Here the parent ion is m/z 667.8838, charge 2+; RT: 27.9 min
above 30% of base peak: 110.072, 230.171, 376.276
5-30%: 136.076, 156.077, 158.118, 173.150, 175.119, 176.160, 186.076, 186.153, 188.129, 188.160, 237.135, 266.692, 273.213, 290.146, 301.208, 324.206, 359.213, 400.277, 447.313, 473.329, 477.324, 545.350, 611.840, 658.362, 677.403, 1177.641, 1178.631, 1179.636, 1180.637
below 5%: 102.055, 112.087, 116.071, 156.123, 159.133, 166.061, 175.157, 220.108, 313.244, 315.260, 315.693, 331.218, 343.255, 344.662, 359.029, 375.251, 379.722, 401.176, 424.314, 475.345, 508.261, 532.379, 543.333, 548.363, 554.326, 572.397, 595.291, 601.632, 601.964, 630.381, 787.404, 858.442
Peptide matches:
1) [+229.1629]-AVE[+14.0157]DEATK[+229.1629] - very likely
Mods: a TMT 6/10/11-plex tag on the N-terminus, methylation on E3 and a TMT 6/10/11-plex tag on K8
Chemical formula: C52[13C]8H101N11[15N]2O20
Theoretical neutral mass: 1333.7495 Da
Share of listed intensity explained: 39%
Bond coverage: 7 of 7
From protein: Talin-1 (Tln1, P26039)
Protein's organism: Mus musculus
Order not shown by the fragments: none
Peak annotations: {"cleaved tag": 230.171, "y1+": 376.276, "b1+": 301.208, "b4+": 658.362, "a1+": 273.213, "b2+": 400.277, "y4+": 677.403, "y2+": 477.324, "y3+": 548.363, "b3+": 543.333, "b5+": 787.404, "immonium E": 102.055, "b6+": 858.442}

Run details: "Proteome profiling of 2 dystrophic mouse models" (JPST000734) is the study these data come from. Taxon: Mus musculus. The sample: strain: C57BL/6 background; material: tibialis anterior muscle; health: mixed: healthy and Duchenne muscular dystrophy models; multiplexed genotypes: wild type, mdx, mdx52 (3 mice each); fraction: IEF fraction 41. The digest was prepared with trypsin. Measured on Q Exactive (HCD).